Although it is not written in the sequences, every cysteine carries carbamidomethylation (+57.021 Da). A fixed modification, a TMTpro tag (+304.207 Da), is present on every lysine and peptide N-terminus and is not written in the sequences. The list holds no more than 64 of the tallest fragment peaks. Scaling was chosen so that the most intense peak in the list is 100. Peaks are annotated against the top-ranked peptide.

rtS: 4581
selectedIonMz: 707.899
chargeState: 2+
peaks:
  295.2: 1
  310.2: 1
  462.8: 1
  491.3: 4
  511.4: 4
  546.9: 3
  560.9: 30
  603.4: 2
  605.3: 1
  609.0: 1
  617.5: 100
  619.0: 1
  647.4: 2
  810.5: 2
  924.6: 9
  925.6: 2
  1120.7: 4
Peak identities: 295.2 [y2], 491.3 [y4], 605.3 [y5], 647.4 [b4], 810.5 [b5], 924.6 [b6], 925.6 [b6 isotope], 1120.7 [b8]
Best hit: SAAIYNPVIY
Chance of being right: 90%
Modified residues: only the fixed ones | Monoisotopic mass: 1413.7829 Da | Bond coverage: 4 of 9 | Source protein: Rhodopsin (RHO, P08100) | Protein's organism: Homo sapiens | Precursor neutral mass: 1413.783 Da | Peptide ends: one end was not made by the enzyme | Order not fixed by the main ion series: S1-I4, P7-V8, I9-Y10

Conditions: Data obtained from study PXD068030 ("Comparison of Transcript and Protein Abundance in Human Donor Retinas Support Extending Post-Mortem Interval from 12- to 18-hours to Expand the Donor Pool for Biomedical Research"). The sample was obtained from Homo sapiens. The sample: material: retina (macular punch inferior to fovea); mixed in multiplex: post-mortem interval 12 h and 18 h, 7 donors; fraction: high pH fraction 24% acetonitrile. The enzyme used for digestion was trypsin. Spectra were acquired by CID fragmentation; the instrument was Orbitrap Eclipse. Fragment masses are of low resolution, good to about 0.5 m/z.